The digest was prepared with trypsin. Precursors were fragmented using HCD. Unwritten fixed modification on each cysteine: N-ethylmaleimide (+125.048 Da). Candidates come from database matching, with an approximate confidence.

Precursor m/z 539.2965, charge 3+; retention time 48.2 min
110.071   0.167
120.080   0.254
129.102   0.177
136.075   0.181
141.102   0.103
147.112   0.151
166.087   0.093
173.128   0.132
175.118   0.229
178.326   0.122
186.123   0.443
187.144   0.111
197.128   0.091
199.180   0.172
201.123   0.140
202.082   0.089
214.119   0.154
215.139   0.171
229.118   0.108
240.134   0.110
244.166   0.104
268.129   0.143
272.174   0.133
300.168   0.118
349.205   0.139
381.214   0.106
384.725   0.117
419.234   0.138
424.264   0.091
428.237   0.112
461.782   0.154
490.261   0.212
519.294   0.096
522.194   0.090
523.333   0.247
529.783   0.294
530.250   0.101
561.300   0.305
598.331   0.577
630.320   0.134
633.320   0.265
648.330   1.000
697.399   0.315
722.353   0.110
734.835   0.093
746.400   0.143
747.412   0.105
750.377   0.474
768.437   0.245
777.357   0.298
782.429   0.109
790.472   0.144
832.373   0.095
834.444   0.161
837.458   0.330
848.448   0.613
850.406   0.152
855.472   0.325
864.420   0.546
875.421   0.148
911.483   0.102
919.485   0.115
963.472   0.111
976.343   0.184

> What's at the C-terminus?
R (arginine).

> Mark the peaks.
y(1) at 175.12, y(4) at 490.26, y(5) at 561.30, y(6) at 648.33, y(7)(2+) at 381.21, y(8) at 848.45, y(9) at 919.49, b(5) at 598.33, b(6) at 697.40, b(6)(2+) at 349.21, b(7) at 768.44, b(7)(2+) at 384.73, b(8) at 855.47, b(8)(2+) at 428.24, y(6)-18 at 630.32, b(8)-18 at 837.46, b(8)-18(2+) at 419.23, b(10)-18(2+) at 519.29

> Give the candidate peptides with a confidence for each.
- RLEAQVASISATVDR, 0.99